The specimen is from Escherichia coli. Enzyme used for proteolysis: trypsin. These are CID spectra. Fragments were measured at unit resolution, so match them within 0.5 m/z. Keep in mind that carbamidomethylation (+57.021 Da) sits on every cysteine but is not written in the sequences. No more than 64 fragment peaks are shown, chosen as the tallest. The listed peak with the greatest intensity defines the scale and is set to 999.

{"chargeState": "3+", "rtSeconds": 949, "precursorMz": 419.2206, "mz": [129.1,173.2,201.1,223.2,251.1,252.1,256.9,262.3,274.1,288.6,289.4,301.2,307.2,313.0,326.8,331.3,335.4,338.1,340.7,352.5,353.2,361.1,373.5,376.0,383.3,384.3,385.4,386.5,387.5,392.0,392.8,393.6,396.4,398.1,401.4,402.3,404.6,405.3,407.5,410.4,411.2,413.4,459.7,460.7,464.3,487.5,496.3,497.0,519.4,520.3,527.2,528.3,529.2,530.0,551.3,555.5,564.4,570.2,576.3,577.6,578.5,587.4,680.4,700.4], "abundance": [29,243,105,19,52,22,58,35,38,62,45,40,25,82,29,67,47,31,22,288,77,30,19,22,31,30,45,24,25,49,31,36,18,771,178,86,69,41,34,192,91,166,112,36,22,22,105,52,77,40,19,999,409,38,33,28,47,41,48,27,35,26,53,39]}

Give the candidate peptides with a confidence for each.
TVHNVEM[+15.9949]KPGK
How sure: confident

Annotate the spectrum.
y3 301.2
y5 576.3
y8^2 459.7
y9^2 528.3
b2 201.1
b3 338.1
b5 551.3
b6 680.4
a2 173.2
precursor-H2O^3 413.4

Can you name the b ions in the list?
b2, b3, b5 and b6.